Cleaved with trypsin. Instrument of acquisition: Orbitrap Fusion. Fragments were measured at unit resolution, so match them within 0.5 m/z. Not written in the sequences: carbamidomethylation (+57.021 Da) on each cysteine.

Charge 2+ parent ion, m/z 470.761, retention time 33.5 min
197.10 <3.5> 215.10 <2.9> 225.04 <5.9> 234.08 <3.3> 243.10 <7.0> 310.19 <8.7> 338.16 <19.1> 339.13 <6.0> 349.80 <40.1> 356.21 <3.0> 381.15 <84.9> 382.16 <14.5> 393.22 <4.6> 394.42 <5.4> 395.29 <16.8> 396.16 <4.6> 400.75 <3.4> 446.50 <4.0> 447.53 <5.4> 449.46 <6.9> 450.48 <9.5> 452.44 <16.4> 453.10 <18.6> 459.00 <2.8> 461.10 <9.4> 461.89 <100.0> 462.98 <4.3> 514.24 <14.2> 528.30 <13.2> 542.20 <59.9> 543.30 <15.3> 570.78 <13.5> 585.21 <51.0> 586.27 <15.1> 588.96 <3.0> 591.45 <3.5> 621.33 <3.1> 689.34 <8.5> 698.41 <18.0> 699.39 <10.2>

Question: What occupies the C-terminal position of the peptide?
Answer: Lysine (K).

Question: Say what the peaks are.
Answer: 234.08 (y2 +SK), 381.15 (y3 +F), 528.30 (y4 +F), 585.21 (y5 +G), 698.41 (y6 +L), 349.80 (y6^2+), 243.10 (b2 +EL), 356.21 (b3 +L), 225.04 (b2-H2O), 338.16 (b3-H2O), 395.29 (b4-H2O), 542.20 (b5-H2O), 689.34 (b6-H2O), 215.10 (a2), 461.89 (precursor-H2O^2+), 382.16 (y3 iso1), 396.16 (b4-H2O iso1), 543.30 (b5-H2O iso1), 586.27 (y5 iso1), 699.39 (y6 iso1)

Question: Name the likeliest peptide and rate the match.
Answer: ELLGFFSK
Certainty: 99%

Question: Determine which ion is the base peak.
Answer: The peak at m/z 461.89 is assigned to precursor-H2O^2+, which represents the whole peptide after loss of water.

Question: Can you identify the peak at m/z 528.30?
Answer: Identity of m/z 528.30: y4 - the last 4 residues (FFSK), charge 1+.